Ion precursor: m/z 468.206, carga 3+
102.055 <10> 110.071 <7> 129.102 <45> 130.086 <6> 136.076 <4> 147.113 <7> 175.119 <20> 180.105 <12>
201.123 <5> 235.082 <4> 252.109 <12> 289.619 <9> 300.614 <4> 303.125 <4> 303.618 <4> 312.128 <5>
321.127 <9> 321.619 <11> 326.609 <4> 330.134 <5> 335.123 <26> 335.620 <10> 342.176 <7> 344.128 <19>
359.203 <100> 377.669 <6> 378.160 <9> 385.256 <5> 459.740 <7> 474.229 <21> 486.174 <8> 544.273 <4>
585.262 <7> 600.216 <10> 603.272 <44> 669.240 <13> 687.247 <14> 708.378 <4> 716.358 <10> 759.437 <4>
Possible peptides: {"NHSM[Oxidation]NSLEDPSR": "99%"}
PTMs: oxidation on M4
Elemental formula: C54H87N19O23S
Explained intensity: 72%
Source protein: Ubiquitin carboxyl-terminal hydrolase (AXG93_2381s1230, A0A176VP45)
Protein positions: 442-453
Taxon: Marchantia polymorpha
Precursor neutral mass: 1401.596 Da
Peak annotations:
102.055 <10>[immonium E] 110.071 <7>[immonium H] 129.102 <45>[n/a] 130.086 <6>[n/a] 136.076 <4>[n/a] 147.113 <7>[n/a] 175.119 <20>[y1] 180.105 <12>[y3(2+)]
201.123 <5>[internal SL] 235.082 <4>[b2-NH3] 252.109 <12>[b2] 289.619 <9>[n/a] 300.614 <4>[b5(2+)] 303.125 <4>[n/a] 303.618 <4>[n/a] 312.128 <5>[n/a]
321.127 <9>[b3-H2O] 321.619 <11>[n/a] 326.609 <4>[n/a] 330.134 <5>[n/a] 335.123 <26>[b6-H2O(2+)] 335.620 <10>[b6-NH3(2+)] 342.176 <7>[y3-NH3] 344.128 <19>[b6(2+)]
359.203 <100>[y3] 377.669 <6>[n/a] 378.160 <9>[n/a] 385.256 <5>[n/a] 459.740 <7>[n/a] 474.229 <21>[y4] 486.174 <8>[b4] 544.273 <4>[n/a]
585.262 <7>[y5-H2O] 600.216 <10>[b5] 603.272 <44>[y5] 669.240 <13>[b6-H2O] 687.247 <14>[b6] 708.378 <4>[n/a] 716.358 <10>[y6] 759.437 <4>[n/a]

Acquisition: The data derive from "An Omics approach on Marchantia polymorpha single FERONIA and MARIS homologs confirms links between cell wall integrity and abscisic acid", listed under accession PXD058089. Species of origin: Marchantia polymorpha. Recorded for this sample: run type: fraction series; material: thallus with rhizoids; pooled conditions: Tak-1, Tak-2, Mpfer-1, Mpmri-1; extract: strong cation exchange fractionation; fraction: SCX fraction 8. Enzyme used for proteolysis: trypsin. Instrument: Q Exactive Plus (fragmentation by HCD).